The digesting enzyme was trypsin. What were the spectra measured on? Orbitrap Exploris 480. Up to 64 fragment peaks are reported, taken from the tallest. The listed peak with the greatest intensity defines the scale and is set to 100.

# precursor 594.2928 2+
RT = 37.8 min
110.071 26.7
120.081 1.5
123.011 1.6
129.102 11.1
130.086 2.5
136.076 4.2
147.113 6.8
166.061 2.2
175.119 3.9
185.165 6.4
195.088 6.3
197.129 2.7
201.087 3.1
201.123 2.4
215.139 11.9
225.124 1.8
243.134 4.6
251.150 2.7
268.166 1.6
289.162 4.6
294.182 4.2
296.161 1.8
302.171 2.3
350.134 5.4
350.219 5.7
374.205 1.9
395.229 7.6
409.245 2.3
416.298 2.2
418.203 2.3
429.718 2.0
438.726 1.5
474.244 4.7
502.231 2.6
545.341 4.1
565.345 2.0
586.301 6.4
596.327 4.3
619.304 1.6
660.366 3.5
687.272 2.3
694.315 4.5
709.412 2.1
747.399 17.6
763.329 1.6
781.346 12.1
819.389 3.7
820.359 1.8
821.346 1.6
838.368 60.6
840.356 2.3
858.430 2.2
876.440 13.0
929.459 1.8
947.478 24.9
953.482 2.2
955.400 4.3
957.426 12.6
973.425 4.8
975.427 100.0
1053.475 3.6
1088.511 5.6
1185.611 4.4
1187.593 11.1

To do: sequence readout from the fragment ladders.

The neutral mass of the precursor (m/z 594.2928, 2+) is 1186.571 Da.

With water plus a proton (19.018) as the starting point, the y ladder from the C-terminus reads:
y1 175.119: +156.101 = R
y2 289.162: +114.043 = N
y3 418.203: +129.041 = E
y5 694.315: +276.112 = a gap that fits E + F (order open)
y6 781.346: +87.031 = S
y7 838.368: +57.022 = G
y8 975.427: +137.059 = H
y9 1088.511: +113.084 = L/I
MH+ exceeds the last y ion by 99.07, corresponding to V

The steps fix VLHGS<gap 276.112>ENR, where a mass stands for residues that they leave open. Each L may be isoleucine.

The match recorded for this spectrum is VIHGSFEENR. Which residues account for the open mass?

276.112 = FE (calculated 276.111)
Peptide mass: 1186.573 Da (calculated).

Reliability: 0.99
Matched peaks:
975.427: y8
838.368: y7
110.071: imm(H)
781.346: y6
185.165: a2
195.088: internal-HG
350.219: b3
1088.511: y9
289.162: y2
694.315: y5
175.119: y1
251.150: internal-IH
418.203: y3
820.359: y7-H2O
821.346: y7-NH3
763.329: y6-H2O
120.081: imm(F)